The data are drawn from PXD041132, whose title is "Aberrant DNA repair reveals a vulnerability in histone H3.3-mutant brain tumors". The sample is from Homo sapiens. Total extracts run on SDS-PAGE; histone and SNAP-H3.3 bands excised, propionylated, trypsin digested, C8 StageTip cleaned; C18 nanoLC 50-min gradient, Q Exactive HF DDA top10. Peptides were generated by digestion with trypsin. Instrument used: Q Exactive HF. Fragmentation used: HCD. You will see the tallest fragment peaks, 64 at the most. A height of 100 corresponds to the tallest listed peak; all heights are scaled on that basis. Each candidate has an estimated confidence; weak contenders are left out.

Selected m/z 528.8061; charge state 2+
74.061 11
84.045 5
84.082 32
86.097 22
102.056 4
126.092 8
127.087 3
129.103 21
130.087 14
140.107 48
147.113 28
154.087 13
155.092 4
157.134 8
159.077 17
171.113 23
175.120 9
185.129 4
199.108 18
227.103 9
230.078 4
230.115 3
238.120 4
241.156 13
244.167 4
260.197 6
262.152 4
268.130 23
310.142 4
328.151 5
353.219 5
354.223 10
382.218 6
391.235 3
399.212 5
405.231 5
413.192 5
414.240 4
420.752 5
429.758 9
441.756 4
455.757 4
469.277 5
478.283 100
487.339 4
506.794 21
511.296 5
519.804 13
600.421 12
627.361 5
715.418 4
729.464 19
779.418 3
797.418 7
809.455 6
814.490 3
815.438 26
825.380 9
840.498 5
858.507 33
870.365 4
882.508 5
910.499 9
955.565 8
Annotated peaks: 478.283 (y8^2+), 858.507 (y7), 84.082 (immonium K-NH3), 147.113 (y1), 171.113 (a2), 86.097 (immonium L/I), 129.103 (y1-H2O), 729.464 (y6), 199.108 (b2), 130.087 (y1-NH3), 519.804 (precursor-H2O^2+), 600.421 (y5), 74.061 (a1), 910.499 (b8), 227.103 (int. PE), 429.758 (y7^2+), 157.134 (int. AI-CO), 955.565 (y8), 797.418 (b7), 260.197 (y2), 469.277 (y8-H2O^2+), 882.508 (a8), 399.212 (b7^2+), 84.045 (immonium E-H2O), 328.151 (b3), 420.752 (y7-H2O^2+), 840.498 (y7-H2O), 487.339 (y4), 455.757 (b8^2+), 102.056 (immonium E), 310.142 (b3-H2O), 185.129 (int. AI)
Candidate: TPEELRAIK
Chance of being right: 99%
Modifications: none | Chemical formula: C46H81N13O15 | Calculated monoisotopic mass: 1055.5975 Da | Error: +0.1 ppm | Bond coverage: 7 of 8 | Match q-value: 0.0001 | From protein: Annexin A5 (ANXA5, P08758) | Organism: Homo sapiens | Measured neutral mass: 1055.598 Da